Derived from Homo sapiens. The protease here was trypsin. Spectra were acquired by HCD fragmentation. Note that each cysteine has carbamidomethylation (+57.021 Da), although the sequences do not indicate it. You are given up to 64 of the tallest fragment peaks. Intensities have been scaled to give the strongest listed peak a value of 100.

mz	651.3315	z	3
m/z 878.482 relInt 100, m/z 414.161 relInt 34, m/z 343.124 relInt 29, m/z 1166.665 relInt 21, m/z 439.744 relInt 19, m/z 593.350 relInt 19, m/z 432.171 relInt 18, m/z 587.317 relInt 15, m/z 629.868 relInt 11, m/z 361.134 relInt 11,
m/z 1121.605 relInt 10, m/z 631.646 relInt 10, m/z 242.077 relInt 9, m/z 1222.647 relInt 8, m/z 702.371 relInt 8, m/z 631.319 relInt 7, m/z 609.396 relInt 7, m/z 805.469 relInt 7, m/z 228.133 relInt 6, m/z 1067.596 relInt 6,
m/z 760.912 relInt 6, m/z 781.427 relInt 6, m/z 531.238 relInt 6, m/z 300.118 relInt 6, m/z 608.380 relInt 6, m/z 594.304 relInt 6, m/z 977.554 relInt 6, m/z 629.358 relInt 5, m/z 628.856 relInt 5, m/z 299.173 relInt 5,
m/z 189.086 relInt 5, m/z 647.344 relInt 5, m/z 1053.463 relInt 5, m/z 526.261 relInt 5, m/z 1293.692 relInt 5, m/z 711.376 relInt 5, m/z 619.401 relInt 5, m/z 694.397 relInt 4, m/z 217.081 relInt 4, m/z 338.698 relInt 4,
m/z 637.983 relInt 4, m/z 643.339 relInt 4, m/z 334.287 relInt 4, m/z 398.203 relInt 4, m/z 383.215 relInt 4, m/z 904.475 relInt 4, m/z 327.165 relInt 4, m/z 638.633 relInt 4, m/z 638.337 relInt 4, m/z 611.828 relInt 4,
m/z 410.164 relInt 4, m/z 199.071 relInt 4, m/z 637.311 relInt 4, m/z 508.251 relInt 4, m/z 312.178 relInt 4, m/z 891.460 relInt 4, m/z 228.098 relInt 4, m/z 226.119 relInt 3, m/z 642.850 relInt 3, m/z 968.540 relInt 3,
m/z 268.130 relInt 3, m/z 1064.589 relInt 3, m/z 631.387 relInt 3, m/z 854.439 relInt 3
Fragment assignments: 878.48: y(8), 414.16: b(4)-H2O, 343.12: b(3)-H2O, 439.74: y(8)^2, 593.35: y(5), 432.17: b(4), 361.13: b(3), 1121.61: y(11), 242.08: b(2)-H2O, 1222.65: y(12), 702.37: y(14)-H2O^2, 228.13: internal VQ, 760.91: y(15)^2, 781.43: y(7), 531.24: b(5), 977.55: y(9), 299.17: internal AVQ, 189.09: internal ST, 647.34: y(13)^2, 1293.69: y(13), 711.38: y(14)^2, 694.40: y(6), 217.08: internal DT, 338.70: y(6)-H2O^2, 383.22: y(3), 904.48: y(18)^2, 638.34: y(13)-H2O^2, 611.83: y(12)^2, 199.07: internal DT-H2O, 312.18: y(2), 1064.59: y(10)
Best candidate: (+43.01)-TDTAVQATGSVPSTPIAHR
Assignment confidence: 99%
Modifications: carbamylation on the N-terminus; Formula: C81H134N26O30; Bonds covered: 15 of 18; Protein match: Nuclear distribution protein nudE homolog 1 (NDE1, Q9NXR1); Measured neutral mass: 1950.973 Da; Order taken from the database: D2-T3, P15-I16, H18-R19